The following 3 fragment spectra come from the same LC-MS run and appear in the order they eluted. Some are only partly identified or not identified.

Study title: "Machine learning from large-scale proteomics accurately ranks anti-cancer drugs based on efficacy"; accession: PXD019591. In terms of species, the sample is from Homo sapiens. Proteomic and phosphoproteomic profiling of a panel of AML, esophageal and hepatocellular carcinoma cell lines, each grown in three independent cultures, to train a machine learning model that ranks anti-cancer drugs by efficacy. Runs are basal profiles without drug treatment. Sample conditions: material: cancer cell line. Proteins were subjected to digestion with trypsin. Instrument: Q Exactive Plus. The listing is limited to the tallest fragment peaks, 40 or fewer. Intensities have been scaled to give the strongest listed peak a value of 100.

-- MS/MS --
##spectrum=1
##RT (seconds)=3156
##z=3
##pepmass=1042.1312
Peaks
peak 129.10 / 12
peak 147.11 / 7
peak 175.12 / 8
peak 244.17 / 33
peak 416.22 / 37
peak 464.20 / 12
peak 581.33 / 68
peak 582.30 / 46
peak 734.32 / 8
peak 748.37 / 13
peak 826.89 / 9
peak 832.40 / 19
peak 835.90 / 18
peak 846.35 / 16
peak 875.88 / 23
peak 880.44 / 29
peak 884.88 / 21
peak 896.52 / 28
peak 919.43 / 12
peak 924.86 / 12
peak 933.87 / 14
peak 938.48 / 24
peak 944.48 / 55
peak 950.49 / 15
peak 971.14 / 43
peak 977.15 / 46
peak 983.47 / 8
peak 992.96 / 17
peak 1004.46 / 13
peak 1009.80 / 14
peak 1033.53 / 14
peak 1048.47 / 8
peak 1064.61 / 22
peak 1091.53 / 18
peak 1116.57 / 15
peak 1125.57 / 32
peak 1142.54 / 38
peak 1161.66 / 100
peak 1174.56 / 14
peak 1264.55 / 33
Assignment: FDPC[+57.0215]RPQLQPGS[+79.9663]PSLVSEESPSAIDSDK selected as M+1
Estimated probability: 0.60
Other contenders: FDPC[+57.0215]RPQLQPGSPS[+79.9663]LVSEESPSAIDSDK selected as M+1 0.20
Observed mass: 3123.372 Da (M+1 peak)
Fragment ions for the first candidate:
m/z 147.11: y1
m/z 464.20: y4
m/z 832.40: y8
m/z 919.43: y9
m/z 1048.47: y10
m/z 1264.55: y12
m/z 1142.54: b9
m/z 129.10: y1-H2O

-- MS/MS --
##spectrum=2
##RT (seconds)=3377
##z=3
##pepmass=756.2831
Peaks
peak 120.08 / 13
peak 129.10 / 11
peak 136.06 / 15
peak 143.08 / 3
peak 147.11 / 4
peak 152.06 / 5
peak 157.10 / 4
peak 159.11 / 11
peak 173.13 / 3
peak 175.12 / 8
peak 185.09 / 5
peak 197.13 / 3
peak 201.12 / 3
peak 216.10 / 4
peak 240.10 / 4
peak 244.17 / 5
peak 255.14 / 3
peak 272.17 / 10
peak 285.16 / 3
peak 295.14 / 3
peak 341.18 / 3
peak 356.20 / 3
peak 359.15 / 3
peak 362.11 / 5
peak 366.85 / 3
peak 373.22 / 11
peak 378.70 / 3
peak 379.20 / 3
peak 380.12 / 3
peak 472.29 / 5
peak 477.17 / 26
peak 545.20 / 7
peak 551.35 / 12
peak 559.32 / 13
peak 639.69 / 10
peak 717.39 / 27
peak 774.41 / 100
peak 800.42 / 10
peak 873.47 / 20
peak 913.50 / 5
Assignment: TS[+79.9663]STC[+57.0215]S[+79.9663]NES[+79.9663]LSVGGTSVTPR
Estimated probability: 0.10
Other contenders: TSS[+79.9663]TC[+57.0215]S[+79.9663]NES[+79.9663]LSVGGTSVTPR 0.10; TS[+79.9663]STC[+57.0215]SNES[+79.9663]LS[+79.9663]VGGTSVTPR 0.10; TSS[+79.9663]TC[+57.0215]SNES[+79.9663]LS[+79.9663]VGGTSVTPR 0.05
Observed mass: 2265.827 Da
Fragment ions for the first candidate:
m/z 175.12: y1
m/z 272.17: y2
m/z 373.22: y3
m/z 472.29: y4
m/z 559.32: y5
m/z 717.39: y7
m/z 774.41: y8
m/z 873.47: y9
m/z 255.14: y2-NH3
m/z 378.70: y8-H2O++
m/z 379.20: y8-NH3++
m/z 359.15: b4-H3PO4
m/z 129.10: internal-VG-CO
m/z 157.10: internal-VG
m/z 173.13: internal-LS-CO
m/z 201.12: internal-LS
m/z 216.10: internal-GGT

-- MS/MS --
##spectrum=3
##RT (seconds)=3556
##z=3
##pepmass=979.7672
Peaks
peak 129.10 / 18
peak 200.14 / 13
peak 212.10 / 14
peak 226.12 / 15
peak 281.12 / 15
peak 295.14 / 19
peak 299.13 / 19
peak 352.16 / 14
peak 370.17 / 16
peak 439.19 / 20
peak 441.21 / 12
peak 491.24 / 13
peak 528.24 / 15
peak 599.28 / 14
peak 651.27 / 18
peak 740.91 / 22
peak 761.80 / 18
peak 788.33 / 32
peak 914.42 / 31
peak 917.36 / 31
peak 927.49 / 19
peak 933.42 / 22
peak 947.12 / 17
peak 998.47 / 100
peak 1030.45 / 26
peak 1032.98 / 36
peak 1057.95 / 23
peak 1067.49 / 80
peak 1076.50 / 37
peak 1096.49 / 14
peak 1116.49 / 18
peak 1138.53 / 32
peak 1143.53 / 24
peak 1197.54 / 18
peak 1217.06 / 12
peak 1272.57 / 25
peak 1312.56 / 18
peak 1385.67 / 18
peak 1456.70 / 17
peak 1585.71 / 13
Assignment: ASASASAAASS[+79.9663]PAGGGAEALELLEHC[+57.0215]GVC[+57.0215]R
Estimated probability: 0.85
Molecular formula: C115H190N37O47PS2
Error: +0.1 ppm
Bond coverage: 11 of 29
Observed mass: 2936.280 Da
Fragment ions:
m/z 491.24: y4
m/z 651.27: y5
m/z 788.33: y6
m/z 917.36: y7
m/z 1030.45: y8
m/z 1143.53: y9
m/z 1272.57: y10
m/z 1385.67: y11
m/z 1456.70: y12
m/z 914.42: y17++
m/z 998.47: y19++
m/z 1032.98: y20-H3PO4++
m/z 1076.50: y21-H3PO4++
m/z 1116.49: y21-H2O++
m/z 212.10: b3-H2O
m/z 299.13: b4-H2O
m/z 370.17: b5-H2O
m/z 528.24: b7-H2O
m/z 599.28: b8-H2O
m/z 226.12: internal-PAG